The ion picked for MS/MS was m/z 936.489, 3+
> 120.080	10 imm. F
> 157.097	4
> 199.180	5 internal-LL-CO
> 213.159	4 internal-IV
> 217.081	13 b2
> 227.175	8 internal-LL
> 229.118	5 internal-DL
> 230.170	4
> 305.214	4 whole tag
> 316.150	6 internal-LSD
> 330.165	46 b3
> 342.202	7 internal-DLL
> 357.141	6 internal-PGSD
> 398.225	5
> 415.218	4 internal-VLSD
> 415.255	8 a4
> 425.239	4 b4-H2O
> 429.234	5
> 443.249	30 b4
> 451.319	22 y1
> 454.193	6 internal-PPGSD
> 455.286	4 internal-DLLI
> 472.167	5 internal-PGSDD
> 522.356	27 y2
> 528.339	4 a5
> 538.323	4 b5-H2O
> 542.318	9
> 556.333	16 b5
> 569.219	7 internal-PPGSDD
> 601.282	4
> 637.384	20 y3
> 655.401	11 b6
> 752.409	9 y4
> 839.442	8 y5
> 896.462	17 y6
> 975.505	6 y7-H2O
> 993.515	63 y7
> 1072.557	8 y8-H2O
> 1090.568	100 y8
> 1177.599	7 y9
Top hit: TDLLIVLSDVEGLFDSPPGSDDAK(+304.21) (confidence 99%)
Modifications: a TMTpro tag on K24 | Formula: C118[13C]7H200N26[15N]2O44 | Protein match: Delta-1-pyrroline-5-carboxylate synthase (Aldh18a1, Q9Z110) | Position in protein: 259-282 | Organism: Mus musculus

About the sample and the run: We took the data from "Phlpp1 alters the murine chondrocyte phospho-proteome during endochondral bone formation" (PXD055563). Taxonomy: Mus musculus. Sample conditions: material: chondrocytes; extract: total protein (unenriched); fraction: 10. The proteins had been digested by trypsin. Instrument used: Orbitrap Fusion Lumos.